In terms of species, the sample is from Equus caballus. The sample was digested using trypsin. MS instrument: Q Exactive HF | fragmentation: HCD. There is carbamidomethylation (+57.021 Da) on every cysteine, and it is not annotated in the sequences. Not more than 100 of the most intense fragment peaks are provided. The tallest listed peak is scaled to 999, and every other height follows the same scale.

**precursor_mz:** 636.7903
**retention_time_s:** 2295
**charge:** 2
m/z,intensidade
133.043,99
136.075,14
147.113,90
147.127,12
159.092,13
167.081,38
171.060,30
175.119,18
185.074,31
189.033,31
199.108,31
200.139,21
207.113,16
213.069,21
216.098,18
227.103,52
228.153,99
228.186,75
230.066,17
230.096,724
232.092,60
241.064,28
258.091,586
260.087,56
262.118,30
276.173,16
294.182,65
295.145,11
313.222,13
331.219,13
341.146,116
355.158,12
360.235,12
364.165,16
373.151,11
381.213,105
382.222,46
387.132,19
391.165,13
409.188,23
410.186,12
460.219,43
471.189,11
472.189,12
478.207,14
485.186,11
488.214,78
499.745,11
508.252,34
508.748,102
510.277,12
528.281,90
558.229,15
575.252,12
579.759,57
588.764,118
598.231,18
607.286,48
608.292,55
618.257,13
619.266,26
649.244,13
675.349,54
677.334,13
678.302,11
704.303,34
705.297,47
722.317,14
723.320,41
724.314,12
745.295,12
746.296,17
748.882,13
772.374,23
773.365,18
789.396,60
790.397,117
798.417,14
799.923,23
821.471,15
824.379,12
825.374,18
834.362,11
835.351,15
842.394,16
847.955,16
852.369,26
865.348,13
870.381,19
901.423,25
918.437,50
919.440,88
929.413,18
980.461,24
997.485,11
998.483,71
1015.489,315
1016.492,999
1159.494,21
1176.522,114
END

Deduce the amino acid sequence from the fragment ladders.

Since the precursor at m/z 636.7903 has charge 2+, its neutral mass is 1271.566 Da.

Starting from water plus a proton (19.018), the y series reads from the C-terminus:
y1 147.113: +128.095 = K
y2 294.182: +147.069 = F
y3 381.213: +87.031 = S
y4 528.281: +147.068 = F
y5 675.349: +147.068 = F
y6 789.396: +114.047 = N
y7 918.437: +129.041 = E
y8 1015.489: +97.052 = P
Going from the last y ion to the whole peptide (MH+): 257.08 = a gap, perhaps C(+57.02) + P, or E + Q

b ions in order from the N-terminus, measured from a proton (1.007):
b2 258.091: +257.084 = a gap, perhaps C(+57.02) + P, or E + Q
b? 598.231: +340.140 = a gap, left open
b? 745.295: +147.064 = F

Sequence with mass gaps: <gap 257.084>PENFFSFK.

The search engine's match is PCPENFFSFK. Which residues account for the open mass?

257.084 Da is PC(cam), whose residues add up to 257.083.
Calculated mass 1271.564 Da; observed 1271.566 Da.

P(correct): 99%
What each peak is:
- a(2), 230.096
- b(2), 258.091
- y(8), 1015.489
- internal PEN, 341.146
- y(3), 381.213
- imm(C(cam)), 133.043
- y(4), 528.281
- y(1), 147.113
- internal PENF, 488.214
- y(2), 294.182
- y(6), 789.396
- y(5), 675.349
- y(7), 918.437
- y(8)++, 508.252
- y(6)-NH3, 772.374
- internal NFF, 409.188
- internal CPE, 387.132
- b(5), 598.231
- y(2)-H2O, 276.173
- internal PENFFS, 722.317
- internal ENF, 391.165
- y(4)-H2O, 510.277
- b(6), 745.295
- y(8)-H2O, 997.485
- internal ENF-H2O, 373.151